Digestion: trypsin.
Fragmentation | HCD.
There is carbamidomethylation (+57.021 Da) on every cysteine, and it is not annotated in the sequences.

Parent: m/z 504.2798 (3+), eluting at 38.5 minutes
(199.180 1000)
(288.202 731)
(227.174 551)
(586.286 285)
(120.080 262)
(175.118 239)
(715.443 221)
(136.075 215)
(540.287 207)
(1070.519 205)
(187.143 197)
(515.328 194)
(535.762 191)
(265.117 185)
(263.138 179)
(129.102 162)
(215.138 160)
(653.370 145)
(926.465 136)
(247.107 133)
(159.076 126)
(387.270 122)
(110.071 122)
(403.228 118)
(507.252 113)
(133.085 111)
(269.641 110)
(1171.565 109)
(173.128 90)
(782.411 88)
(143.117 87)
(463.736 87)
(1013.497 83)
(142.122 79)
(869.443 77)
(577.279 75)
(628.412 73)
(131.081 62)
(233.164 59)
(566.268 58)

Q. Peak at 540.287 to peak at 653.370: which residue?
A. A residue mass of 113.084, that of leucine or isoleucine (L/I), matches the observed gap of 113.083.

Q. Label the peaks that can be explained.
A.
110.07 → immonium H
131.08 → internal TG-CO
159.08 → internal TG
175.12 → y1
187.14 → internal IT-CO
199.18 → a2
215.14 → internal IT
227.17 → b2
288.20 → y2
403.23 → y3
463.74 → y8(2+)
507.25 → y9(2+)
535.76 → y10(2+)
540.29 → y4
577.28 → y11-H2O(2+)
586.29 → y11(2+)
653.37 → y5
782.41 → y6
869.44 → y7
926.47 → y8
1013.50 → y9
1070.52 → y10
1171.57 → y11

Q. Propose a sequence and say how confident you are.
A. LLITGSGSELHDLR 0.99

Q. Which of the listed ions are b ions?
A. b2.

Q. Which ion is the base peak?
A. Peak m/z 199.180 -> a2: the first 2 residues (LL), charge 1+, minus CO.

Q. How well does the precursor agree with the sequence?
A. With a calculated m/z of 504.2790, the error comes to +1.6 ppm.

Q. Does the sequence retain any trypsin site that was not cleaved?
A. The peptide contains none.